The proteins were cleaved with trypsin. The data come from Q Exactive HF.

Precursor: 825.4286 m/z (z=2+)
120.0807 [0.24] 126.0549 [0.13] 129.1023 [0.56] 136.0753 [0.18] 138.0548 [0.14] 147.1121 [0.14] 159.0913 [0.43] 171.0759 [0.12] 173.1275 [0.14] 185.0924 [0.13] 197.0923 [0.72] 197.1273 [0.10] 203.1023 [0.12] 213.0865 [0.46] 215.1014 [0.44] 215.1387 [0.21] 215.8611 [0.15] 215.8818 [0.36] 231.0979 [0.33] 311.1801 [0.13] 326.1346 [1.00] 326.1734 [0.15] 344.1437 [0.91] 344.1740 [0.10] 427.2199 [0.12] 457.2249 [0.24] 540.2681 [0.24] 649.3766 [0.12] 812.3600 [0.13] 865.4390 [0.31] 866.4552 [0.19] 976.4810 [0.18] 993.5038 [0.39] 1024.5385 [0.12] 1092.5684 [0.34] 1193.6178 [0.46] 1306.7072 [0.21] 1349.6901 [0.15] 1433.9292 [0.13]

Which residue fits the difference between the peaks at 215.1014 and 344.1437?
A gap of 129.0423 fits glutamate (E), residue mass 129.0426.

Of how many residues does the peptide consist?
Residues: 14.

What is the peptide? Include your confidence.
[+42.0106]-ATELTVQSERAFQK
How sure: 99%
Runners-up: -

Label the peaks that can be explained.
- 120.0807: imm. F
- 129.1023: y1-H2O+
- 147.1121: y1+
- 197.0923: b2-H2O+
- 197.1273: int. LT-H2O
- 203.1023: int. TE-CO
- 213.0865: int. TE-H2O
- 215.1014: b2+
- 215.1387: int. LT
- 231.0979: int. TE
- 326.1346: b3-H2O+
- 344.1437: b3+
- 457.2249: b4+
- 540.2681: b5-H2O+
- 649.3766: y5+
- 865.4390: y7+
- 976.4810: y8-NH3+
- 993.5038: y8+
- 1092.5684: y9+
- 1193.6178: y10+
- 1306.7072: y11+